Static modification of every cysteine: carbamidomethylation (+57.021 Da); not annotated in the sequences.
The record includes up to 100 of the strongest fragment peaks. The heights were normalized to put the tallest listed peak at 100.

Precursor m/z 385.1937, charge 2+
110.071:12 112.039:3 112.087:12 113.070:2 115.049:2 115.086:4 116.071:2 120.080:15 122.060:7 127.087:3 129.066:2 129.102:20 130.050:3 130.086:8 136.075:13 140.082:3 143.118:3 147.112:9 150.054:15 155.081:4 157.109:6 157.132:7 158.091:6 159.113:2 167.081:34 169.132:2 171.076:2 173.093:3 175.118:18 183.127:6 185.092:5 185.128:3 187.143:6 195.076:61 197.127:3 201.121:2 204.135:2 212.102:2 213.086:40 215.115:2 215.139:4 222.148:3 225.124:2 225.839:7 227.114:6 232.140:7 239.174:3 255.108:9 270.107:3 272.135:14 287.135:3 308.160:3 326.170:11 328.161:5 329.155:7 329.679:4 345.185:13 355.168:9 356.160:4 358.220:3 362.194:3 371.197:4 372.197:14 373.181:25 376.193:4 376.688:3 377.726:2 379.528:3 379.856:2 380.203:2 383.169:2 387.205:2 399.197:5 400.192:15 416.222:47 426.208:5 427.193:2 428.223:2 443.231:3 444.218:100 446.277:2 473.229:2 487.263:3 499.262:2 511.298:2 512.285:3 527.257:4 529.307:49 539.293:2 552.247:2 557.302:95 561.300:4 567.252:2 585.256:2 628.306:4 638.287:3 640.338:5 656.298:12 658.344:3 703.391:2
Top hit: ELQATHA
Confidence in the match: low, 60%
Observed mass: 768.373 Da
Ions assigned:
110.071 → immonium H
215.139 → a2
225.124 → b2-H2O
227.114 → y2
328.161 → y3
371.197 → b3
376.193 → parent-H2O(2+)
376.688 → parent-NH3(2+)
399.197 → y4
527.257 → y5
640.338 → y6

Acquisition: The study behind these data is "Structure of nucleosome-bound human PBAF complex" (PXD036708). The sample was taken from Homo sapiens. The sample was digested using trypsin. Instrument: Q Exactive (fragmentation by HCD).